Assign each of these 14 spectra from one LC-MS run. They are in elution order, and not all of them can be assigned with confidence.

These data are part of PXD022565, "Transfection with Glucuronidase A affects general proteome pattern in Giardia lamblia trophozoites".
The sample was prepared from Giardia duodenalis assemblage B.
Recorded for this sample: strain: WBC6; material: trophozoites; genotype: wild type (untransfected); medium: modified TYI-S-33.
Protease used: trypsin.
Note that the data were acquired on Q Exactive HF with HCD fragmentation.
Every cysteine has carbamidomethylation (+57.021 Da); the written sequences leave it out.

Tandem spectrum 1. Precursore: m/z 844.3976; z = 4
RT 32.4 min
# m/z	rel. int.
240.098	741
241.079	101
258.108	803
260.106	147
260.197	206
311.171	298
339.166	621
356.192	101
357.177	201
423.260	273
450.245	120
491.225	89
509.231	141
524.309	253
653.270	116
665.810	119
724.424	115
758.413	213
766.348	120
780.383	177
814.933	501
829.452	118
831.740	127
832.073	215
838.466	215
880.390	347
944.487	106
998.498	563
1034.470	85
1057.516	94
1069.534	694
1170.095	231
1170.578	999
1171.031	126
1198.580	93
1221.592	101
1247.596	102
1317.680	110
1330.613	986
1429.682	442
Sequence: HAVAASNDNPGPGAYENN(+0.98)YLSTGKDAPAASLSGR picked at isotope +1 - 0.20; or HAVAASNDNPGPGAYEN(+0.98)NYLSTGKDAPAASLSGR picked at isotope +1 - 0.20; or HAVAASNDNPGPGAYENNYLSTGKDAPAASLSGR picked at isotope +2 - 0.15; or something unlisted - 0.45
Fragment assignments for the leading candidate: y23++ at 1170.578, b9+ at 880.390, int. APAA at 311.171, y25+++ at 832.073, y8+ at 758.413, b11-NH3++ at 509.231, b5+ at 450.245, b8+ at 766.348, y9+ at 829.452, y14+ at 1317.680, y10+ at 944.487, y25++ at 1247.596, b11+ at 1034.470

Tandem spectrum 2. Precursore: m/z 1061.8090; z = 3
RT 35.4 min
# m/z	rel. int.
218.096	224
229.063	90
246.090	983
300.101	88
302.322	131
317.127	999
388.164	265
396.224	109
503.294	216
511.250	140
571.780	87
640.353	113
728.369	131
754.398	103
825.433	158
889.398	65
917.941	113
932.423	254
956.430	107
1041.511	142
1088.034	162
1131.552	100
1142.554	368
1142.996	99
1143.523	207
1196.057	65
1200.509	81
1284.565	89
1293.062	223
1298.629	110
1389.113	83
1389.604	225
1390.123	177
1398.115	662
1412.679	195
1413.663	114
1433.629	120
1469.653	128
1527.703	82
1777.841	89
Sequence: NMAAPLGQDYTNESYDNGVTSEANHGTGLR picked at isotope +1 - 0.99
Bond coverage: 16 of 29 | Order not fixed by the main ion series: N1-M2, P5-L6, G7-Q8, Y10-E13, S14-Y15, G18-V19, S21-E22, G26-R30
Fragment assignments: b3+ at 317.127, b2+ at 246.090, y26++ at 1398.115, y11+ at 1142.554, b4+ at 388.164, y26-NH3++ at 1389.604, a2+ at 218.096, y24++ at 1293.062, y5+ at 503.294, y14+ at 1412.679, y8+ at 825.433, y10+ at 1041.511, int. PLGQD at 511.250, y27++ at 1433.629, y6+ at 640.353, y13+ at 1298.629, int. PLGQ at 396.224, y7+ at 754.398, y21++ at 1142.996, b2-NH3+ at 229.063, y17+ at 1777.841, y24-NH3++ at 1284.565, b3-NH3+ at 300.101, y11++ at 571.780, y26-H2O++ at 1389.113, y15+ at 1527.703, y22++ at 1200.509, y17++ at 889.398

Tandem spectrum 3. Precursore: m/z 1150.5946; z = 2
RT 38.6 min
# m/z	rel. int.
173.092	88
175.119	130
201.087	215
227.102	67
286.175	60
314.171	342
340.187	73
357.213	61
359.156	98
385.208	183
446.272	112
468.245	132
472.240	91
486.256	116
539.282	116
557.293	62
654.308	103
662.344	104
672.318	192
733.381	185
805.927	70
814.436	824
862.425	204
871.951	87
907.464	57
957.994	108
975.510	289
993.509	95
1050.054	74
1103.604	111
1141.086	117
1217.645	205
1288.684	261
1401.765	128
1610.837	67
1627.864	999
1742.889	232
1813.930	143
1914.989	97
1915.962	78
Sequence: AELATADPELANKLEASEATVR picked at isotope +1 - 0.99
Bond coverage: 16 of 21 | Order not fixed by the main ion series: A1-E2, P8-E9, S17-E18, A19-V21
Fragment assignments: y15+ at 1627.864, y15++ at 814.436, b3+ at 314.171, y9+ at 975.510, y12+ at 1288.684, y16+ at 1742.889, b2+ at 201.087, y11+ at 1217.645, y8+ at 862.425, b7+ at 672.318, y7+ at 733.381, b4+ at 385.208, y17+ at 1813.930, b5-H2O+ at 468.245, y1+ at 175.119, y13+ at 1401.765, precursor-H2O++ at 1141.086, b6-H2O+ at 539.282, b5+ at 486.256, y4+ at 446.272, y10+ at 1103.604, y18++ at 957.994, y6+ at 662.344, b7-H2O+ at 654.308, int. ATAD at 359.156, y18+ at 1914.989, y19++ at 993.509, a2+ at 173.092, y16++ at 871.951, y20++ at 1050.054, int. PEL at 340.187, y15-NH3++ at 805.927, y15-NH3+ at 1610.837, int. PE at 227.102, b6+ at 557.293, a4+ at 357.213, a3+ at 286.175, y17++ at 907.464

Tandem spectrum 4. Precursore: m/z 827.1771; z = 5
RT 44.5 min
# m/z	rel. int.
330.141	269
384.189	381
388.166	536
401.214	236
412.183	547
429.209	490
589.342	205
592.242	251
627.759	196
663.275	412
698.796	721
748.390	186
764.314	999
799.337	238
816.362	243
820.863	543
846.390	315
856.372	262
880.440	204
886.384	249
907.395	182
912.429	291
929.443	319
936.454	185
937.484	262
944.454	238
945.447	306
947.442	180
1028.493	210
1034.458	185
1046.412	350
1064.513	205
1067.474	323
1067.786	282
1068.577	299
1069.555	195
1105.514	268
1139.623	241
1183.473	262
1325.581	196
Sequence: GSANVCNLLVQEEAGLKDNSGCTALMAAAHCGHEEVCR picked at isotope +3 - 0.85; or something unlisted - 0.15
Bond coverage: 14 of 37 | Order not fixed by the main ion series: G1-N4, C6-L8, Q11-T23, G32-R38
Fragment assignments: y13++ at 764.314, y12++ at 698.796, b5-NH3+ at 412.183, y14++ at 820.863, int. CNL at 388.166, b5+ at 429.209, y11++ at 663.275, y8+ at 1046.412, y29+++ at 1067.474, b9+ at 929.443, b9-NH3+ at 912.429, b4+ at 330.141, y15++ at 856.372, y9+ at 1183.473, y9++ at 592.242, y7+ at 886.384, b8+ at 816.362, b8-NH3+ at 799.337, a5+ at 401.214, b30+++ at 1028.493, y10++ at 627.759, y28+++ at 1034.458

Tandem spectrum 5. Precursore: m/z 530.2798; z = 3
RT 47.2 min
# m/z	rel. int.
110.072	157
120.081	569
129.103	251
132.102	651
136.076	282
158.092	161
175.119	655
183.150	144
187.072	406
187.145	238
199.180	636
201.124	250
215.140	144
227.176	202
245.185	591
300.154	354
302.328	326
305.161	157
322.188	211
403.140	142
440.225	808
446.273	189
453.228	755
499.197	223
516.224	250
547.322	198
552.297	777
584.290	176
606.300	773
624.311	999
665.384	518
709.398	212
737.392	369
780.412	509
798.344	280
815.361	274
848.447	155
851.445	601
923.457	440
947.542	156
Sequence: RPADPSIADLVMFR picked at isotope +1 - 0.99
Bond coverage: 9 of 13 | Order not fixed by the main ion series: R1-D4, P5-S6
Fragment assignments: b6+ at 624.311, b4+ at 440.225, y4+ at 552.297, b6-H2O+ at 606.300, y3+ at 453.228, y1+ at 175.119, y7+ at 851.445, imm F at 120.081, y5+ at 665.384, y6+ at 780.412, b9+ at 923.457, int. AD at 187.072, b7+ at 737.392, int. IAD at 300.154, int. SI at 201.124, a7+ at 709.398, y2+ at 322.188, y1-NH3+ at 158.092, y2-NH3+ at 305.161

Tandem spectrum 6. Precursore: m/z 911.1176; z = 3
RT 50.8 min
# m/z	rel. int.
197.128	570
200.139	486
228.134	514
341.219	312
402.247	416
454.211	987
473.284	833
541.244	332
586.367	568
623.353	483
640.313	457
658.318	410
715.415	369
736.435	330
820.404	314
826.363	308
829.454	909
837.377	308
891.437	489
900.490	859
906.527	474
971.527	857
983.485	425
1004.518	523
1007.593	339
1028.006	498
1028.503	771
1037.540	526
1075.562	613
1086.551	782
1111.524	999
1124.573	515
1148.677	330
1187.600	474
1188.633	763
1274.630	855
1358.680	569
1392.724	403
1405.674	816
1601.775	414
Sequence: SVVGPMSPPM(+15.99)QPVMSTDAANEIANLR picked at isotope +3 - 0.60; or SVVGPM(+15.99)SPPMQPVMSTDAANEIANLR picked at isotope +3 - 0.20; or SVVGPMSPPMQPVM(+15.99)STDAANEIANLR picked at isotope +3 - 0.10
Protein's organism: Giardia duodenalis
Fragment assignments for the leading candidate: y7+ at 829.454, y8+ at 900.490, y9+ at 971.527, y12+ at 1274.630, y4+ at 473.284, y13+ at 1405.674, y10+ at 1086.551, int. PV at 197.128, y5+ at 586.367, int. NL at 228.134, int. NL-CO at 200.139, y11+ at 1187.600, b7-H2O+ at 640.313, y3+ at 402.247, b7+ at 658.318, y6+ at 715.415

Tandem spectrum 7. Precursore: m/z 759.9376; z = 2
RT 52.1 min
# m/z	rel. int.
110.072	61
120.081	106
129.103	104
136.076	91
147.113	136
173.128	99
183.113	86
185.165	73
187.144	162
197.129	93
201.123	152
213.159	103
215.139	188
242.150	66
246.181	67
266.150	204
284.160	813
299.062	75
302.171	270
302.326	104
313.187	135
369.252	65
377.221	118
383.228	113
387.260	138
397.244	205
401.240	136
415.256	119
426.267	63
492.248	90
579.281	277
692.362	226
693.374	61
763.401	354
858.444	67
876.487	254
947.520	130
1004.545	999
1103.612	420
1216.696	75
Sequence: LSTLVGAIAISDMVK picked at isotope +1 - 0.99
Bond coverage: 13 of 14 | Order not fixed by the main ion series: L1-S2
Fragment assignments: y10+ at 1004.545, b3-H2O+ at 284.160, y11+ at 1103.612, y7+ at 763.401, y5+ at 579.281, b3+ at 302.171, y8+ at 876.487, y6+ at 692.362, b4-H2O+ at 397.244, int. TL at 215.139, int. TL-CO at 187.144, b2+ at 201.123, a4+ at 387.260, int. STLV at 401.240, y1+ at 147.113, int. GAIA at 313.187, y9+ at 947.520, b4+ at 415.256, y3+ at 377.221, y1-H2O+ at 129.103, int. LV at 213.159, a2+ at 173.128, int. TL-H2O at 197.129, y4+ at 492.248, b2-H2O+ at 183.113, y12+ at 1216.696, int. LV-CO at 185.165, y2+ at 246.181, int. GAI at 242.150, int. AIAI at 369.252

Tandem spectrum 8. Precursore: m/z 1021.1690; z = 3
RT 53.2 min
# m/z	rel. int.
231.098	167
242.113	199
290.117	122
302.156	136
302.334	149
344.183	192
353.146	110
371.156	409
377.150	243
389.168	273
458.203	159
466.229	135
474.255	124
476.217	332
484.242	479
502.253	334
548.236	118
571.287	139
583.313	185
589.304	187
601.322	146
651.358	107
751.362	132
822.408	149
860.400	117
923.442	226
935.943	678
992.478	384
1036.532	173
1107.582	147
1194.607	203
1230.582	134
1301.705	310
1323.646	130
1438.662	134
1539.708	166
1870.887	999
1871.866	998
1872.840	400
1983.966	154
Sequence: SATELVSSMAVLPSFTDESALTAETDMKK picked at isotope +2 - 0.99
Bond coverage: 14 of 28 | Order not fixed by the main ion series: S1-E4, S7-V11, P13-F15, E24-K29
Fragment assignments: y17+ at 1870.887, y17++ at 935.943, b5-H2O+ at 484.242, b4-H2O+ at 371.156, y18++ at 992.478, b5+ at 502.253, int. TDMK at 476.217, b4+ at 389.168, int. SSMA at 377.150, y8+ at 923.442, y11+ at 1194.607, b3-H2O+ at 242.113, int. TEL at 344.183, b6-H2O+ at 583.313, y9+ at 1036.532, int. TE at 231.098, y14+ at 1539.708, y18+ at 1983.966, y7+ at 822.408, y10+ at 1107.582, b6+ at 601.322, int. MAV at 302.156, y13+ at 1438.662, y6+ at 751.362, y12+ at 1323.646, a5+ at 474.255, int. SMA at 290.117, int. PSFTD at 548.236

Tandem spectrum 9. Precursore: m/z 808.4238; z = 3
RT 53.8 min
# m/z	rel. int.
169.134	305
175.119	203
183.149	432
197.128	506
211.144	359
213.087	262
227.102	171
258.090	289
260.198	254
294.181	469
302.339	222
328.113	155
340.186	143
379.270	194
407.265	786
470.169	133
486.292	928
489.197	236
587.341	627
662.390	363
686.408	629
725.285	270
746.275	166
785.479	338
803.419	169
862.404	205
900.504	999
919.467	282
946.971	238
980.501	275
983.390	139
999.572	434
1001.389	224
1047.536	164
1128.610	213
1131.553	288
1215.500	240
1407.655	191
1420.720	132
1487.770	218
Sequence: KVYAPDDIVQ(+0.98)MLMLKEELER picked at isotope +2 - 0.40; or something unlisted - 0.60
Fragment assignments: b2-NH3+ at 211.144, y16++ at 980.501, y1+ at 175.119, y6+ at 803.419, y8+ at 1047.536, y11+ at 1420.720

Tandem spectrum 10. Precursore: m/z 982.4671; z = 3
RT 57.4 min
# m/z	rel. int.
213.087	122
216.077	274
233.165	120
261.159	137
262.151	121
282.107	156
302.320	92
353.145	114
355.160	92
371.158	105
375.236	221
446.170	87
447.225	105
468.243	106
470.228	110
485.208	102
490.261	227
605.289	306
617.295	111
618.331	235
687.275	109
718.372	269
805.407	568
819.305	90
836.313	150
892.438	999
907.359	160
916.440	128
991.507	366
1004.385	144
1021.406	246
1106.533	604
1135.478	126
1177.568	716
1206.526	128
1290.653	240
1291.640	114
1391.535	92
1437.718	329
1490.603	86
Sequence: DGICIPVGDVIPN(+0.98)CILAGDETDPTCIK picked at isotope +2 - 0.50; or DGICIPVGDVIPNCILAGDETDPTCIK picked at isotope +3 - 0.10; or something unlisted - 0.40
Fragment assignments for the leading candidate: y5+ at 618.331, y11+ at 1206.526, y10+ at 1135.478, b4+ at 446.170

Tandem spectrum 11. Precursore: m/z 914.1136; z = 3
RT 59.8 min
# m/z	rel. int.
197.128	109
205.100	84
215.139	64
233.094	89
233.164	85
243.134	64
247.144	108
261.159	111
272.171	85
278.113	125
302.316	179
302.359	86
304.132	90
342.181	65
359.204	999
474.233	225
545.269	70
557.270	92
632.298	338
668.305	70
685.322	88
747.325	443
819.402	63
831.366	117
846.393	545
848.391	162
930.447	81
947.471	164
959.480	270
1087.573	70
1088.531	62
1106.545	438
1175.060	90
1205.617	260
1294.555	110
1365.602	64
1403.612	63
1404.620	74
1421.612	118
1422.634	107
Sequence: QLWEQYVTNSDGIVFLVDSADPSR picked at isotope +1 - 0.95
Bond coverage: 14 of 23 | Protein's organism: Giardia duodenalis | Order not fixed by the main ion series: Q1-E4, T8-G12, P22-R24
Fragment assignments: y3+ at 359.204, y8+ at 846.393, y7+ at 747.325, y10+ at 1106.545, y6+ at 632.298, y9+ at 959.480, y11+ at 1205.617, y4+ at 474.233, b7+ at 947.471, b6+ at 848.391, b12+ at 1421.612, b6-NH3+ at 831.366, int. FL at 261.159, int. VF at 247.144, b4+ at 557.270, b5+ at 685.322, int. FL-CO at 233.164, b7-NH3+ at 930.447, b12-NH3+ at 1404.620, y5+ at 545.269, b5-NH3+ at 668.305, y3-NH3+ at 342.181, b12-H2O+ at 1403.612, y10-H2O+ at 1088.531

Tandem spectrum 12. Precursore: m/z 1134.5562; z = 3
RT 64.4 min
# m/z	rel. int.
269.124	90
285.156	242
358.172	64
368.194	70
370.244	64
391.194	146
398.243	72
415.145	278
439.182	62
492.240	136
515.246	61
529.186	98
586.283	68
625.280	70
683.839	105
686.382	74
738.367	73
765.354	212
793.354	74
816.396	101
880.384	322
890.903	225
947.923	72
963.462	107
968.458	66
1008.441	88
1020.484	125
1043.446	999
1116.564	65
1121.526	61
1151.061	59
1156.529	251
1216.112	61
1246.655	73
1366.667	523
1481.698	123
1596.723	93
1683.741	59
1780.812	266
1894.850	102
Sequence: AVNIETGM(+15.99)FGIISGVNPSDDPLIYDCLTSER picked at isotope +2 - 0.90
Bond coverage: 14 of 30 | Order not fixed by the main ion series: A1-N3, E5-V15, P21-L22, C26-L27, S29-R31
Fragment assignments: y8+ at 1043.446, y11+ at 1366.667, y7+ at 880.384, int. PSDD at 415.145, y15+ at 1780.812, y9+ at 1156.529, b3+ at 285.156, y15++ at 890.903, y6+ at 765.354, y3+ at 391.194, y4+ at 492.240, y12+ at 1481.698, y11++ at 683.839, y16+ at 1894.850, y13+ at 1596.723, b4+ at 398.243, y16++ at 947.923, int. GVNP at 368.194, int. PSDDPL at 625.280, a4+ at 370.244, int. SGVN at 358.172, y14+ at 1683.741

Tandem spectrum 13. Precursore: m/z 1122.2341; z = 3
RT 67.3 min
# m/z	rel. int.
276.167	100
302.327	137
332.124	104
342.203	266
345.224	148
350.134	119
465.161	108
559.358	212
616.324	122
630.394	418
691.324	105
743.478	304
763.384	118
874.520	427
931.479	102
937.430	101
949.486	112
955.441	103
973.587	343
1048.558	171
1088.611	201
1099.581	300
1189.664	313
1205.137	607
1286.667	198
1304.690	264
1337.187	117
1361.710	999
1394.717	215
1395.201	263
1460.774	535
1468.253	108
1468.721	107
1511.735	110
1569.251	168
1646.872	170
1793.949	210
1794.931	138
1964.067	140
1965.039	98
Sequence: LLDSFDTYPNPHGIFSVVGDTDVMIATLGLR picked at isotope +1 - 0.99
Bond coverage: 22 of 30 | Protein's organism: Giardia duodenalis | Order not fixed by the main ion series: P9-N10, P11-H12, G13-I14, S16-V17, T27-L28, G29-R31
Fragment assignments: y13+ at 1361.710, y23++ at 1205.137, y14+ at 1460.774, y8+ at 874.520, y6+ at 630.394, y9+ at 973.587, y11+ at 1189.664, y7+ at 743.478, y21++ at 1099.581, b3+ at 342.203, y12+ at 1304.690, y26++ at 1394.717, y5+ at 559.358, y17+ at 1793.949, y10+ at 1088.611, y24++ at 1286.667, y16+ at 1646.872, y29++ at 1569.251, y3+ at 345.224, y19+ at 1964.067, int. PNPHGI at 616.324, int. DSF at 350.134, y25++ at 1337.187, y28++ at 1511.735, int. DSFD at 465.161, y27++ at 1468.253, b6+ at 691.324, int. DSF-H2O at 332.124, b8+ at 955.441, b8-H2O+ at 937.430

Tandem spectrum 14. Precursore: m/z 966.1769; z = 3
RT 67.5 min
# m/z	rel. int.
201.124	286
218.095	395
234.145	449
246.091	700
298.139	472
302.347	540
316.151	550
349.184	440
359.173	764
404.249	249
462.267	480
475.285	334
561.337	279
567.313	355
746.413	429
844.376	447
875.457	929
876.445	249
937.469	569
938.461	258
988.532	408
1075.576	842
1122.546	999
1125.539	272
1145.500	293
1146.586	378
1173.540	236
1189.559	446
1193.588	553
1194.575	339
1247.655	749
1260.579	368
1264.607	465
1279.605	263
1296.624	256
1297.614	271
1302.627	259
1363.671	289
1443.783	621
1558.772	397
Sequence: N(+0.98)SIVGSTLNPLAAVDPVTASIENAVLSSR - 0.85; or something unlisted - 0.15
Bond coverage: 10 of 28 | Order not fixed by the main ion series: N1-I3, V4-D15, P16-V17, T18-A19, N23-A24, S27-R29
Fragment assignments: y8+ at 875.457, y10+ at 1075.576, y12+ at 1247.655, y14+ at 1443.783, b3+ at 316.151, y4+ at 462.267, b3-H2O+ at 298.139, y3+ at 349.184, y7+ at 746.413, y9+ at 988.532, int. PLAAVD at 567.313, y5+ at 561.337